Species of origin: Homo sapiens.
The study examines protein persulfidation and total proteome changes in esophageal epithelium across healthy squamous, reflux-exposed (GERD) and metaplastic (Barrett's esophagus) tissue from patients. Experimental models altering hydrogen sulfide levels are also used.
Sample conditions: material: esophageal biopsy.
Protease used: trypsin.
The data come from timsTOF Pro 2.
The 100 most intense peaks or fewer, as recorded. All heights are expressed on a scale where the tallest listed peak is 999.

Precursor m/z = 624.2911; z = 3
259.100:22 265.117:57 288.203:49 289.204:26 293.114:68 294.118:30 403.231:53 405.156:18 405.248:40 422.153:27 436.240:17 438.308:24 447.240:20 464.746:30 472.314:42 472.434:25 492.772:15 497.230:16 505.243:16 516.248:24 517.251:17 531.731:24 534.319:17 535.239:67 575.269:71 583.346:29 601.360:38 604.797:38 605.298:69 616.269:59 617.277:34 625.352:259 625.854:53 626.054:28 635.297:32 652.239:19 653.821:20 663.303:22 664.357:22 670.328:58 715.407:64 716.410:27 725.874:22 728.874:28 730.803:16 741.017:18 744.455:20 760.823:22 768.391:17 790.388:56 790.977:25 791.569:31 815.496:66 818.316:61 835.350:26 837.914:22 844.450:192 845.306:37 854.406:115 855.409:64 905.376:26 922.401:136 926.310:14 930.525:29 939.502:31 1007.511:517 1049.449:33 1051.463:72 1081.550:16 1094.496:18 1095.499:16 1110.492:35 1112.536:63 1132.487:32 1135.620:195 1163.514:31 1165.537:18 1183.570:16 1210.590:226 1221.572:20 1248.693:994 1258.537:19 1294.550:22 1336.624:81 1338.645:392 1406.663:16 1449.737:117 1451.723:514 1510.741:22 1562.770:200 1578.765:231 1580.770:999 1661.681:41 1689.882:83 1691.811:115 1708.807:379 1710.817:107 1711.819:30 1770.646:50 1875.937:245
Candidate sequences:
* YEELQQ[Ammonia-loss]TAGRHGDDLR - very weak, 35%
Precursor neutral mass: 1869.851 Da
Identified fragments: 1578.765 y14+ | 1449.737 y13+ | 854.406 y15++ | 1336.624 y12+ | 575.269 y5+ | 293.114 b2+ | 535.239 b4+ | 265.117 a2+ | 403.231 y3+ | 288.203 y2+ | 604.797 y11++ | 294.118 b2+ iso1 | 422.153 b3+ | 663.303 b5+